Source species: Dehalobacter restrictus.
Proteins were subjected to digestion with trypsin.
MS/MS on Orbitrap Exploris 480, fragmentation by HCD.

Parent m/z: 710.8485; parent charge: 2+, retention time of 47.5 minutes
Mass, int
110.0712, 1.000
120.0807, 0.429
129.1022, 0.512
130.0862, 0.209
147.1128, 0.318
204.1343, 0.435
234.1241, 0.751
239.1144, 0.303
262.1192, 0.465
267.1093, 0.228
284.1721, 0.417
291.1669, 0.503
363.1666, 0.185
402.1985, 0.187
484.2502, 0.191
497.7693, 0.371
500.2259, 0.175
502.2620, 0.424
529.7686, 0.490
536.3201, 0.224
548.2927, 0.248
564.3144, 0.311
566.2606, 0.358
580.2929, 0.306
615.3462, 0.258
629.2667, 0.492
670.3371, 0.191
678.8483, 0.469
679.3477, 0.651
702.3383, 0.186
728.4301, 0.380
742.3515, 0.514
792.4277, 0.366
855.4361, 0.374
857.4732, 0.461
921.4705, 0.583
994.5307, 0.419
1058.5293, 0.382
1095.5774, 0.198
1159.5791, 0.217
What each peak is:
* 147.11 = y1+
* 204.13 = y2+
* 291.17 = y3+
* 566.26 = y5+
* 679.35 = y6+
* 792.43 = y7+
* 921.47 = y8+
* 1058.53 = y9+
* 529.77 = y9++
* 1159.58 = y10+
* 580.29 = y10++
* 262.12 = b2+
* 363.17 = b3+
* 500.23 = b4+
* 629.27 = b5+
* 742.35 = b6+
* 855.44 = b7+
* 129.10 = y1-H2O+
* 130.09 = y1-NH3+
* 402.20 = y4-NH3+
* 502.26 = y5-CH4SO+
* 615.35 = y6-CH4SO+
* 728.43 = y7-CH4SO+
* 857.47 = y8-CH4SO+
* 994.53 = y9-CH4SO+
* 497.77 = y9-CH4SO++
* 1095.58 = y10-CH4SO+
* 548.29 = y10-CH4SO++
* 234.12 = a2+
* 678.85 = prec-CH4SO++
* 702.34 = prec-NH3++
* 239.11 = internal TH
* 267.11 = internal HE
* 110.07 = Imm-H
* 120.08 = Imm-F
Sequence: NFTHELIM(+15.99)QSGK (confidence 99%)
PTMs: oxidation on M8 | Molecular formula: C61H97N17O20S | Share of listed intensity explained: 91% | Protein match: Flavin reductase (GQ588_09340, A0A857DJ42) | Residues: 118-129 | Order not shown by the fragments: N1-F2, M8-Q9